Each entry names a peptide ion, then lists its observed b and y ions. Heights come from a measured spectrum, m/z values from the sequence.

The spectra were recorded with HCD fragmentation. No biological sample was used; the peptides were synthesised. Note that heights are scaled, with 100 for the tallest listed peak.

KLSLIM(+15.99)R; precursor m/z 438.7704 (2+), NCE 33
175.119	30	y1
242.186	13	b2
322.154	4	y2
329.218	2	b3
435.238	9	y3
548.323	13	y4
635.354	100	y5
748.439	51	y6

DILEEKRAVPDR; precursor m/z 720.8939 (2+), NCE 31
175.119	100	y1
229.118	13	b2
342.202	5	b3
387.199	17	y3
421.254	22	y7^2
485.775	10	y8^2
486.267	7	y4
550.296	2	y9^2
557.304	10	y5
606.838	4	y10^2
633.838	2	b11^2
663.380	55	y11^2
884.484	4	b7
955.521	3	b8
1054.589	10	b9
1151.642	3	b10
1266.669	38	b11

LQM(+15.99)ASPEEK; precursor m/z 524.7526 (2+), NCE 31
147.113	10	y1
242.150	60	b2
276.155	23	y2
389.185	9	b3
404.181	3	y7^2
405.198	2	y3
460.222	3	b4
468.211	17	y8^2
502.251	64	y4
547.254	4	b5
589.283	29	y5
660.320	45	y6
773.350	2	b7
807.355	100	y7
935.414	4	y8

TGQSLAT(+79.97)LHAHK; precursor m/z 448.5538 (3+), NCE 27
147.113	31	y1
159.076	86	b2
246.638	6	y4^2
284.172	22	y2
287.135	29	b3
303.180	8	y5^2
355.209	35	y3
374.167	12	b4
393.687	5	y6^2
429.205	24	y7^2
485.747	24	y8^2
487.251	3	b5
492.268	38	y4
529.263	100	y9^2
593.292	3	y10^2
605.352	20	y5
621.803	43	y11^2
786.366	6	y6
857.403	18	y7
970.487	5	y8
1057.519	7	y9

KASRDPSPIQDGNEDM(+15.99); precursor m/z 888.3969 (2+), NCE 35
166.053	33	y1
200.139	5	b2
281.080	47	y2
287.171	1	b3
410.123	6	y3
420.222	6	b8^2
443.272	16	b4
476.764	7	b9^2
524.166	4	y4
540.793	10	b10^2
558.299	100	b5
581.187	9	y5
598.307	18	b11^2
626.818	5	b12^2
655.352	5	b6
683.839	12	b13^2
696.214	5	y6
742.384	27	b7
748.360	14	b14^2
805.874	26	b15^2
824.273	7	y7
839.437	5	b8
952.521	42	b9
1034.410	9	y9
1080.580	29	b10
1195.607	28	b11
1218.494	4	y11
1252.628	6	b12
1366.671	4	b13

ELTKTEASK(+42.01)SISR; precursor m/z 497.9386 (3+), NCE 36
175.119	13	y1
243.134	2	b2
262.151	21	y2
316.690	4	y5^2
360.206	2	y6^2
375.235	23	y3
462.267	100	y4
573.324	1	b5
574.817	3	y10^2
625.341	2	y11^2
632.373	20	y5
702.367	2	b6
719.405	16	y6
773.404	2	b7
790.442	8	y7
860.436	2	b8
919.484	6	y8
1020.532	14	y9

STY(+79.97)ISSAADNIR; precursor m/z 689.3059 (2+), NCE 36
175.119	11	y1
189.087	9	b2
288.203	3	y2
402.246	26	y3
432.117	36	b3
517.273	6	y4
545.201	4	b4
588.310	18	y5
632.233	1	b5
659.347	18	y6
746.379	34	y7
833.411	100	y8
946.495	36	y9
1189.525	14	y10